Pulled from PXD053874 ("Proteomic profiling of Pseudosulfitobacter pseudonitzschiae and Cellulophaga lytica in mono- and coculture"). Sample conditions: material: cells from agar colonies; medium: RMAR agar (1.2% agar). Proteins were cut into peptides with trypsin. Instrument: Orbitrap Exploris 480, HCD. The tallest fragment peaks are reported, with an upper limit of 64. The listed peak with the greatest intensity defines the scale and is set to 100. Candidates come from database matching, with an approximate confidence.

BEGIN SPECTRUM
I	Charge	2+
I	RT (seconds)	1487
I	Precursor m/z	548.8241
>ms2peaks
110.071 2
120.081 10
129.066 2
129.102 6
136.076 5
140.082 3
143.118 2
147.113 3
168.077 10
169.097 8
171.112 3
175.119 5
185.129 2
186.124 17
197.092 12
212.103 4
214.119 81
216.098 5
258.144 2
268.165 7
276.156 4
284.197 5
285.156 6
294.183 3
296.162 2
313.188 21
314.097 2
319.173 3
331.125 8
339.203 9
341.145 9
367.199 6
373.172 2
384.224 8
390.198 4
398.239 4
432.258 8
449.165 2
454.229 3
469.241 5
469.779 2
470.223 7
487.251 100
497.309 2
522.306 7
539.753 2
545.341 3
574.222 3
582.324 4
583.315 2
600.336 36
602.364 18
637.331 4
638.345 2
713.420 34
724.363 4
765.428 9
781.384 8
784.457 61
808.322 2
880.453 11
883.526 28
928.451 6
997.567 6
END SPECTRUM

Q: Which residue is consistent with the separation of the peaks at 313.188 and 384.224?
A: Subtraction gives 71.036, which matches the residue mass of alanine (A) (71.037).

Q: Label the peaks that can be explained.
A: 129.102 is y1-H2O | 143.118 is int VA-CO | 147.113 is y1 | 171.112 is int VA | 185.129 is int AI | 186.124 is a2 | 197.092 is b2-NH3 | 212.103 is int PN | 214.119 is b2 | 258.144 is y2-H2O | 276.156 is y2 | 284.197 is int VAI | 285.156 is int NVA | 296.162 is b3-NH3 | 313.188 is b3 | 341.145 is int PNE | 367.199 is b4-NH3 | 373.172 is y3-NH3 | 384.224 is b4 | 390.198 is y3 | 398.239 is int NVAI | 454.229 is int LPNE | 469.241 is y4-H2O | 470.223 is y4-NH3 | 487.251 is y4 | 497.309 is b5 | 582.324 is y5-H2O | 583.315 is y5-NH3 | 600.336 is y5 | 713.420 is y6 | 784.457 is y7 | 883.526 is y8 | 997.567 is y9

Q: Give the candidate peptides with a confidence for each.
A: VNVAILPNEK
ID confidence: secure
Runners-up: n/a
Likely also present: TNDYGILSGR/2 at m/z 548.28, with 175.119 is y1 | 216.098 is b2 | 319.173 is y3 | 331.125 is b3 | 432.258 is y4 | 545.341 is y5 | 602.364 is y6 | 765.428 is y7 | 880.453 is y8